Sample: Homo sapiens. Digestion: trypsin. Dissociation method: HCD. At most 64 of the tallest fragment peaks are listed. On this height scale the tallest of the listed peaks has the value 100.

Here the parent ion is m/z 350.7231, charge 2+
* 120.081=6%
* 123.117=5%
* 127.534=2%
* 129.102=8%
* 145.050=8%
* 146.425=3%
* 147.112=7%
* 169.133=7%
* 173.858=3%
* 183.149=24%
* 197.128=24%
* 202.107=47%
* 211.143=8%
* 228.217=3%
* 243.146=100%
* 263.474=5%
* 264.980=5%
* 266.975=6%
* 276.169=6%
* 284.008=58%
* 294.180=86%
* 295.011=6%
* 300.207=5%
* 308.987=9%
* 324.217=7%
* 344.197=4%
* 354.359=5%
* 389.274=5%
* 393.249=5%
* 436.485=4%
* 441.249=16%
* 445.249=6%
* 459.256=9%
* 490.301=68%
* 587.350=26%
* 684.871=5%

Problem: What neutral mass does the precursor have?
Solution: 699.432 Da; that is (m/z − 1.00728) times 2.

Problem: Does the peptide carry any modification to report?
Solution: None to report.

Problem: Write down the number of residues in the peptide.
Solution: The peptide has 6 residues.

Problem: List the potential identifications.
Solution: LPPVFK
Confidence: firm

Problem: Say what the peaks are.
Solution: immonium F (120.081); y1-H2O+ (129.102); y1+ (147.112); a2+ (183.149); b2+ (211.143); y2-H2O+ (276.169); y2+ (294.180); internal PVF (344.197); y3+ (393.249); internal PPVF (441.249); y4+ (490.301); y5+ (587.350)